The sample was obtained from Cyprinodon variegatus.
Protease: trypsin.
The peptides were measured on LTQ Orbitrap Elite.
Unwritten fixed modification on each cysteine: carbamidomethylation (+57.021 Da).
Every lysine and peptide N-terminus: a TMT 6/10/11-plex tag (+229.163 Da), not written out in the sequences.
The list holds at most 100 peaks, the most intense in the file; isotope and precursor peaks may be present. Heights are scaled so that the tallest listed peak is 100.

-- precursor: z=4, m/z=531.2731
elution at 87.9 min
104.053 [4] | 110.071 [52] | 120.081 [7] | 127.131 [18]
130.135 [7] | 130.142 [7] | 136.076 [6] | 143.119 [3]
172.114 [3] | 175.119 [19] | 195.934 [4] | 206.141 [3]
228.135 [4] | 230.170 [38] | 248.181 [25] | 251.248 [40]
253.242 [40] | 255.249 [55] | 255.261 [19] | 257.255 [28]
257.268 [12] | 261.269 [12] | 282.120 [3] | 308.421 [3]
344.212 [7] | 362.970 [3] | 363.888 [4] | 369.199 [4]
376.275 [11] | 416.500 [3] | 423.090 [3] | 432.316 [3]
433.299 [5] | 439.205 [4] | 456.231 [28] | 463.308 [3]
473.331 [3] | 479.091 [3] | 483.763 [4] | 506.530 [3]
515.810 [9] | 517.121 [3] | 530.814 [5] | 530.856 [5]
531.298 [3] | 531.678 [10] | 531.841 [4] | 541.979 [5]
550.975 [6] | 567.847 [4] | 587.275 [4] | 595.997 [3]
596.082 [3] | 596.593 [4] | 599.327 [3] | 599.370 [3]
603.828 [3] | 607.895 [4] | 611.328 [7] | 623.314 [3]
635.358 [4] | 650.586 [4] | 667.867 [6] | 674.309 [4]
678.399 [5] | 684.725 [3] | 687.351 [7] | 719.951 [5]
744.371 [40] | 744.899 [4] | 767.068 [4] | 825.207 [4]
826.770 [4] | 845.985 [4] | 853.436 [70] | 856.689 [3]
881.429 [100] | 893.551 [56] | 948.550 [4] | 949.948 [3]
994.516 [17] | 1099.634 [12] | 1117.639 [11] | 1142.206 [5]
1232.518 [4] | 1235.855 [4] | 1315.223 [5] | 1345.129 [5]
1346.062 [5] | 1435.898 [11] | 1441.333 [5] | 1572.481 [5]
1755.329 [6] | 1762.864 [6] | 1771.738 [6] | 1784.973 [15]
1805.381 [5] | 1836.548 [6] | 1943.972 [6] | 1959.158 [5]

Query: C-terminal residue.
It is arginine (R).

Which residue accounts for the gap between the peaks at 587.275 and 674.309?
Measured gap 87.034 versus residue mass 87.032: a match to serine (S).

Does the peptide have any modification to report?
None to report.

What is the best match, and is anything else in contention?
#1 NIDDGHIININSMSGHR - 99%

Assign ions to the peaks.
881.429	b6
853.436	a6
110.071	immonium H
744.371	b5
230.170	tag ion
456.231	y4
175.119	y1
127.131	reporter
994.516	b7
130.135	reporter
130.142	reporter
344.212	b1
687.351	b4
611.328	b9^2
667.867	b10^2
104.053	immonium M
587.275	y5
439.205	y4-NH3
369.199	y3
674.309	y6
282.120	int SGH

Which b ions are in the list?
b1, b4, b5, b6, b7, b9 and b10.

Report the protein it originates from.
Dehydrogenase/reductase SDR family member 11 (A0A3Q2EE03), residues 135 to 151.

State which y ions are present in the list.
y1, y3, y4, y5 and y6.

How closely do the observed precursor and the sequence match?
Referenced to the computed m/z of 531.2720, the error is +2.1 ppm.